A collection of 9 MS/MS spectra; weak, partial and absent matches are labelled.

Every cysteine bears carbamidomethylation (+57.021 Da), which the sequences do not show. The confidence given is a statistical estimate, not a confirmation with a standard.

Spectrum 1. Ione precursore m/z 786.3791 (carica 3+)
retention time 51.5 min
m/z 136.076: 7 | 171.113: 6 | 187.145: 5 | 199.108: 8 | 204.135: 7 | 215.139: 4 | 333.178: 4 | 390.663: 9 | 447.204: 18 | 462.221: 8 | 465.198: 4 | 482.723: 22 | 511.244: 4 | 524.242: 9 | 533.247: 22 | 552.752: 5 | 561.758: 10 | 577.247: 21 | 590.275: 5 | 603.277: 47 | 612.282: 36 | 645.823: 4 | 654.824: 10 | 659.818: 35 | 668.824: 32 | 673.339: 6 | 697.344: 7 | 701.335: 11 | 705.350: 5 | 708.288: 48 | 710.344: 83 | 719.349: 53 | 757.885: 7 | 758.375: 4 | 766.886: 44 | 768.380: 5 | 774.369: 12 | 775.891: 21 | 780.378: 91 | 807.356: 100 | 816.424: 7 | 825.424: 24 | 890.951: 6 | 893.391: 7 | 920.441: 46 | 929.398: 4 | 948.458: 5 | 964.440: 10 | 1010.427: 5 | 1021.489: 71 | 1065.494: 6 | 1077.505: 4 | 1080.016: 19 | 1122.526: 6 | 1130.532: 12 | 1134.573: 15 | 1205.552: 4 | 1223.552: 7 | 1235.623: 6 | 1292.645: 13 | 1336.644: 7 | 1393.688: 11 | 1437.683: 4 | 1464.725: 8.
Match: PTGEEEHLATGTLTIVMDEEGK
Reliability: 99%
Organism: Homo sapiens
Peak assignments:
y2 204.135
y3 333.178
y4 462.221
y5 577.247
y6 708.288
y7 807.356
y8 920.441
y9 1021.489
y9^2 511.244
y10 1134.573
y11 1235.623
y12 1292.645
y13 1393.688
y13^2 697.344
y14 1464.725
y19^3 701.335
y20^2 1080.016
y21^2 1130.532
b2 199.108
b7^2 390.663
b8^2 447.204
b9 964.440
b9^2 482.723
b10 1065.494
b10^2 533.247
b11^2 561.758
b12 1223.552
b12^2 612.282
b13 1336.644
b13^2 668.824
b14 1437.683
b14^2 719.349
b15^2 775.891
b16^2 825.424
b17^2 890.951
b18^2 948.458
b20^2 1077.505
b10-H2O^2 524.242
b11-H2O^2 552.752
b12-H2O 1205.552
b12-H2O^2 603.277
b13-H2O^2 659.818
b14-H2O^2 710.344
b15-H2O^2 766.886
b16-H2O^2 816.424
a2 171.113
parent-H2O^3 780.378
internal-TL-CO 187.145
internal-TL 215.139

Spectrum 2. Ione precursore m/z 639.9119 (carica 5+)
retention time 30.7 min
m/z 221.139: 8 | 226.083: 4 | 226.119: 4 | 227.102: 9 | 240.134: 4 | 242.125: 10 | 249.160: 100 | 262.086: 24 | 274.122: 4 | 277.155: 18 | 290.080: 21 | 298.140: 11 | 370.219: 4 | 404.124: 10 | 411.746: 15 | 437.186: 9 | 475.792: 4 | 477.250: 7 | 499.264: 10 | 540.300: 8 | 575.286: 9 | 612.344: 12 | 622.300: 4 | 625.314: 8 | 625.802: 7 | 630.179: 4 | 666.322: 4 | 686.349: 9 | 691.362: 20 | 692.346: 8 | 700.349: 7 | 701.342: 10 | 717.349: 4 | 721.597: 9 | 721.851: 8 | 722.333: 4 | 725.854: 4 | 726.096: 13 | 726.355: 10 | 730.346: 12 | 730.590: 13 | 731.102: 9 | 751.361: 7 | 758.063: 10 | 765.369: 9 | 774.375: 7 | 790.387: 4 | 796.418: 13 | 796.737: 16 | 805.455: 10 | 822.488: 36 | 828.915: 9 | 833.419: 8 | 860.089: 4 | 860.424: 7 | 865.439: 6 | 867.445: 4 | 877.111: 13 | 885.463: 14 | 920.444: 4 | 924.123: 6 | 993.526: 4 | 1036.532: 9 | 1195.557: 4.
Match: YICENQDSISSKLKECCEKPLLEKSH
Reliability: 60%
Other possibilities: something unlisted 40%
Peak assignments:
y12^2 765.369
y16^2 993.526
y20^3 796.737
y23^3 920.444
b2 277.155
b3 437.186
y7-H2O 805.455
a2 249.160
internal-CEN 404.124

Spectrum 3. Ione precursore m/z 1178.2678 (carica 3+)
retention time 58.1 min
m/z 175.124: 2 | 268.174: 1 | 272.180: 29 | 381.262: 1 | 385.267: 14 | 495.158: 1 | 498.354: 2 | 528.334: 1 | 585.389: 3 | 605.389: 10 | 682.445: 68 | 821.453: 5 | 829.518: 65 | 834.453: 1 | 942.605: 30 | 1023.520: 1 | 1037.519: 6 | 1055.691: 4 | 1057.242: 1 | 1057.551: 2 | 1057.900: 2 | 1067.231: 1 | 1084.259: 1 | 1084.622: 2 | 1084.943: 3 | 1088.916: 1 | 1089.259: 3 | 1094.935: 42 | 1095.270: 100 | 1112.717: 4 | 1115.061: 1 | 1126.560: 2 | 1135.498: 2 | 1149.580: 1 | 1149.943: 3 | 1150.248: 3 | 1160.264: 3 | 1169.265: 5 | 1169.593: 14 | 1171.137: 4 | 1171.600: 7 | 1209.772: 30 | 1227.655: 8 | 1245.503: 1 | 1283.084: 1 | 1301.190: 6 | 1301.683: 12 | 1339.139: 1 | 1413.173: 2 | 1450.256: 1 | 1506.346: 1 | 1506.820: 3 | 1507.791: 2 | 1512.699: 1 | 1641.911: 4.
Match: [Carbamyl]-TRYFQTYFLTPSVKLCDCPGLIFPSLLPR
Reliability: 60%
Other possibilities: something unlisted 40%
Peak assignments:
y9^2 528.334

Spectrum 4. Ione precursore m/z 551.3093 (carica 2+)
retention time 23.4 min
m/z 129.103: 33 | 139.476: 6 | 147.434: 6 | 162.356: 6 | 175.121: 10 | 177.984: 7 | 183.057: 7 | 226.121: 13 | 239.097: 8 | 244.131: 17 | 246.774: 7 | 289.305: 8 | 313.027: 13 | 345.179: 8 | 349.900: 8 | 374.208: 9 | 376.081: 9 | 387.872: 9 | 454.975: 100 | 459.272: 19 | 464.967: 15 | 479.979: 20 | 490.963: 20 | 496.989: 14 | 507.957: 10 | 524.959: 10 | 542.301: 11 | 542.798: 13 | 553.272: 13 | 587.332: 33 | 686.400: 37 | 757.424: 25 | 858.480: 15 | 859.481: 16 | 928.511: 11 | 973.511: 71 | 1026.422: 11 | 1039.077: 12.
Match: KDTAVQGNIR
Reliability: 99%
Organism: Homo sapiens
Peak assignments:
y1 175.121
y4 459.272
y5 587.332
y6 686.400
y7 757.424
y8 858.480
y9 973.511
b2 244.131
b3 345.179
b2-H2O 226.121
parent-H2O^2 542.301
parent-NH3^2 542.798
y8 isotope 859.481

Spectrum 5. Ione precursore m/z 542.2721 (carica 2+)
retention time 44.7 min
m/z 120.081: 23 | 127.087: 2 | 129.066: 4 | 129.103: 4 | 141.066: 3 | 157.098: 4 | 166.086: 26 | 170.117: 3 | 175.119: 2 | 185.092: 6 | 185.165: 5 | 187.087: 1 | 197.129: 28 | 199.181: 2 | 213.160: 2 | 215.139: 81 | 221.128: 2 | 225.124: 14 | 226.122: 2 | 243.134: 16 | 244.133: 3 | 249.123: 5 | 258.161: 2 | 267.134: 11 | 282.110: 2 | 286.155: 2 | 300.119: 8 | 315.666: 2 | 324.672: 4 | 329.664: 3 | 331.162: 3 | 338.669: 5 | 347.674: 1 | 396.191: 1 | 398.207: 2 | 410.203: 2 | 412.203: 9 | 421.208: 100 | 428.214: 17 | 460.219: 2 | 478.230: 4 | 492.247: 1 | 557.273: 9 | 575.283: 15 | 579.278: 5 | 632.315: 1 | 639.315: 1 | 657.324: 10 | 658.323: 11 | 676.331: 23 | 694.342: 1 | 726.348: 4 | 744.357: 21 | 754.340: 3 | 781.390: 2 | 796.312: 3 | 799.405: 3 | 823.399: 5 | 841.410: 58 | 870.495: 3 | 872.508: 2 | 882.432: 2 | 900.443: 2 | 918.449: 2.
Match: ELPSDKFTF
Reliability: 99%
Organism: Homo sapiens
Peak assignments:
y1 166.086
y2 267.134
y5 657.324
y6 744.357
y7 841.410
y7^2 421.208
b2 243.134
b8 918.449
y2-H2O 249.123
y3-H2O 396.191
y5-H2O 639.315
y6-H2O 726.348
y7-H2O 823.399
y7-H2O^2 412.203
b2-H2O 225.124
b7-H2O 799.405
b8-H2O 900.443
a2 215.139
internal-PS-CO 157.098
internal-PS 185.092
internal-PSD-H2O 282.110
internal-PSD 300.119
internal-SDK 331.162
internal-PSDK 428.214
internal-SDKF 478.230
internal-DKFT 492.247
internal-PSDKF 575.283
internal-PSDKFT 676.331
immonium F 120.081

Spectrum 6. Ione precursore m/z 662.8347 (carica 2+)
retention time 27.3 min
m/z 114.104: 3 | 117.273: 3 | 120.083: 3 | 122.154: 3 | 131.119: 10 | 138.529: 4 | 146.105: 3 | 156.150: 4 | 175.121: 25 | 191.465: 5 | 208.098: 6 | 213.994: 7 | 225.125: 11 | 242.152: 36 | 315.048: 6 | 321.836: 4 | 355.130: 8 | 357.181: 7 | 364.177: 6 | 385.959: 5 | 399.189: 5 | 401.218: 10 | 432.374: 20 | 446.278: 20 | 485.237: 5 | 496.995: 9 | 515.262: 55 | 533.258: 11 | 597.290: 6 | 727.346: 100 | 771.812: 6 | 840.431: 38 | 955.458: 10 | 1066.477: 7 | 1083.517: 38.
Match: LQQDLPDNPER
Reliability: 99%
Organism: Homo sapiens
Peak assignments:
y1 175.121
y3 401.218
y4 515.262
y6 727.346
y6^2 364.177
y7 840.431
y8 955.458
y9 1083.517
b2 242.152
b4 485.237
y9-H2O^2 533.258
y10-H2O^2 597.290
b2-NH3 225.125
internal-QDL 357.181

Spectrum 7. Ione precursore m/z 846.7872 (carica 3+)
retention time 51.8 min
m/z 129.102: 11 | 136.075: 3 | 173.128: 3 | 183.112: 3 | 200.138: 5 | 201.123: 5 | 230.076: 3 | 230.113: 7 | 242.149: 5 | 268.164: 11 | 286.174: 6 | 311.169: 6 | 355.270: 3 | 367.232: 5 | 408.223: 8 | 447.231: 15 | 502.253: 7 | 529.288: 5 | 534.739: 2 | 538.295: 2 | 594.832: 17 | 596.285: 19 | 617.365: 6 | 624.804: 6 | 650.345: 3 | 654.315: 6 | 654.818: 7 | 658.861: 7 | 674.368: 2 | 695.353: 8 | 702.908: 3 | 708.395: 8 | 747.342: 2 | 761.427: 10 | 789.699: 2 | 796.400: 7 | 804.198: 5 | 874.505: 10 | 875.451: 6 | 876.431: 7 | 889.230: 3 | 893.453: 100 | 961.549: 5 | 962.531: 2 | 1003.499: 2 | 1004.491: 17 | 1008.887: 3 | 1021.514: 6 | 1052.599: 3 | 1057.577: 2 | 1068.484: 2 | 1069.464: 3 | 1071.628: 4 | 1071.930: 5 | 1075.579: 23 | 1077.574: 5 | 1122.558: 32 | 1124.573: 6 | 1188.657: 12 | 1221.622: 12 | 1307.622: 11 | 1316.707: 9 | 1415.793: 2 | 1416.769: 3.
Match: KLLDFGSLSNLQVTQPTVGMNFK as its M+1 isotope
Reliability: 90%
Organism: Homo sapiens
Peak assignments:
y3 408.223
y5 596.285
y6 695.353
y7 796.400
y8 893.453
y8^2 447.231
y9 1021.514
y10 1122.558
y11 1221.622
b3 355.270
b5 617.365
b7 761.427
b8 874.505
b10 1075.579
b10^2 538.295
b11 1188.657
b11^2 594.832
b12 1316.707
b12^2 658.861
b13 1415.793
b13^2 708.395
y1-H2O 129.102
y8-H2O 875.451
y8-NH3 876.431
y9-H2O 1003.499
y9-NH3 1004.491
y9-H2O^2 502.253
b10-H2O 1057.577
b10-H2O^2 529.288
b12-NH3^2 650.345
b18-H2O^2 962.531
internal-SL-CO 173.128
internal-SL-H2O 183.112
internal-SL 201.123
internal-TQ 230.113
internal-LQ 242.149

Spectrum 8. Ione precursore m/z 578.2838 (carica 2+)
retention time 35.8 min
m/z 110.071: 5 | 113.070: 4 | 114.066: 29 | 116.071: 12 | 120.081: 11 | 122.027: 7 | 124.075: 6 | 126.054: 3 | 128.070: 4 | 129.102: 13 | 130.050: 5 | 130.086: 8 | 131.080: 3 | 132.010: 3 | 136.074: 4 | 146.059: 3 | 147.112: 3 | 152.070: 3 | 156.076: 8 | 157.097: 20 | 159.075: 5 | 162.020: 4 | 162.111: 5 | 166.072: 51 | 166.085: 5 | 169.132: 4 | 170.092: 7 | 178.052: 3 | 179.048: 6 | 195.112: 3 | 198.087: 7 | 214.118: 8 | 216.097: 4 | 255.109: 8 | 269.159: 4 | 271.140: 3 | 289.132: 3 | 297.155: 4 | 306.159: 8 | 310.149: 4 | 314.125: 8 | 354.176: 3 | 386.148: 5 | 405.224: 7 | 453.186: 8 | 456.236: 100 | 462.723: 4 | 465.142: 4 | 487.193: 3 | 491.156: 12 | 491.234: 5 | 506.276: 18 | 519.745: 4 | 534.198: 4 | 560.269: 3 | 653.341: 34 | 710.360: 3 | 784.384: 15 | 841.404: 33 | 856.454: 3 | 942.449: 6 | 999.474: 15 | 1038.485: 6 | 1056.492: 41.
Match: VGGTGMFTVRM
Reliability: 99%
Organism: Homo sapiens
Peak assignments:
y2 306.159
y3 405.224
y4 506.276
y5 653.341
y6 784.384
y7 841.404
y8 942.449
y9 999.474
y10 1056.492
b2 157.097
b3 214.118
y2-NH3 289.132
y8-H2O^2 462.723
y9-H2O^2 491.234
y10-H2O 1038.485
y10-H2O^2 519.745
b4-H2O 297.155
b5-H2O 354.176
a2 129.102
internal-GT-CO 131.080
internal-GT 159.075
internal-GGT-H2O 198.087
internal-GGT 216.097
immonium F 120.081

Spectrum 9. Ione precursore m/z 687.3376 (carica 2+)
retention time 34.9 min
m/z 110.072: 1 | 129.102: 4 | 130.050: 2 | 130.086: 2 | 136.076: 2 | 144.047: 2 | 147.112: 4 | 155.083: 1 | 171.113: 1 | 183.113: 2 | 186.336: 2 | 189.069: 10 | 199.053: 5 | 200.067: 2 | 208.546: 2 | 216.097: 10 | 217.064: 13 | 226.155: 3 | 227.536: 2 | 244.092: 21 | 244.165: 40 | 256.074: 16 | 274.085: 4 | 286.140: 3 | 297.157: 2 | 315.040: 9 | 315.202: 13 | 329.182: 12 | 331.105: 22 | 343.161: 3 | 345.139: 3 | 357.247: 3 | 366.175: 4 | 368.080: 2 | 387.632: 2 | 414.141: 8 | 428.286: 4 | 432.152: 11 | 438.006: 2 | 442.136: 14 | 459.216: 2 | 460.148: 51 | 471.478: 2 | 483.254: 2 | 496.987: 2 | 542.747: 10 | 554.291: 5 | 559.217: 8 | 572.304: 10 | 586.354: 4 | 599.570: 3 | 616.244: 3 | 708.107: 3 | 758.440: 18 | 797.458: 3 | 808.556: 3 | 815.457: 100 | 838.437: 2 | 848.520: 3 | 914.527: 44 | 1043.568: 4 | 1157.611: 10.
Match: [Carbamyl]-TWEVESGARAPK
Reliability: 45%
Other possibilities: something unlisted 55%
Peak assignments:
y1 147.112
y2 244.165
y3 315.202
y10 1043.568
y1-H2O 129.102
y1-NH3 130.086
y2-H2O 226.155

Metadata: Sample: Homo sapiens. Fragmentation was done with HCD.